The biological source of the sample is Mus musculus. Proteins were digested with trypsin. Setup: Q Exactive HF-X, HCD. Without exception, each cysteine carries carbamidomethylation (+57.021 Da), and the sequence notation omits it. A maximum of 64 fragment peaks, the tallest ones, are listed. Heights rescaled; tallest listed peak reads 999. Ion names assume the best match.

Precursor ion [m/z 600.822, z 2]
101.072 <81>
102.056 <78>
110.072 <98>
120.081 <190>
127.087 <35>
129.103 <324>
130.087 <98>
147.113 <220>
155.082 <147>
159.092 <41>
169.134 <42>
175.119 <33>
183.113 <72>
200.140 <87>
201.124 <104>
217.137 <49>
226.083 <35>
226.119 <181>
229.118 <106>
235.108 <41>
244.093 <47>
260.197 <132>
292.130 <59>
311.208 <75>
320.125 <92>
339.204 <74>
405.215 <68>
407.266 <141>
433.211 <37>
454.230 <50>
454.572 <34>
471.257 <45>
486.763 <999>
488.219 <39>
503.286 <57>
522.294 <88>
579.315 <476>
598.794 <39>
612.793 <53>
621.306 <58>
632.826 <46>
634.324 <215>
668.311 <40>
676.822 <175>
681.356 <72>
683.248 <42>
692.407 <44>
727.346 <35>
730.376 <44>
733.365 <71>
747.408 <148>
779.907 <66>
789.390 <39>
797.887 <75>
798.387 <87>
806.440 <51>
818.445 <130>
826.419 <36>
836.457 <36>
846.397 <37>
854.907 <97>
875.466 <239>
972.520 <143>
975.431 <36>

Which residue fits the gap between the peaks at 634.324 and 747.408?
Here the gap is 113.084, a match for leucine or isoleucine (L/I) with its residue mass of 113.084.

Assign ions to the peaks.
* 147.11 = y1
* 503.29 = y4
* 634.32 = y5
* 747.41 = y6
* 818.45 = y7
* 875.47 = y8
* 972.52 = y9
* 486.76 = y9 2+
* 229.12 = b2
* 454.23 = b5
* 129.10 = y1-H2O
* 130.09 = y1-NH3
* 730.38 = y6-NH3
* 201.12 = a2
* 226.12 = int PGA
* 339.20 = int PGAI
* 488.22 = int MEQV
* 101.07 = imm Q
* 102.06 = imm E

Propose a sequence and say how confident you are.
- LDPGAIMEQVK - 99%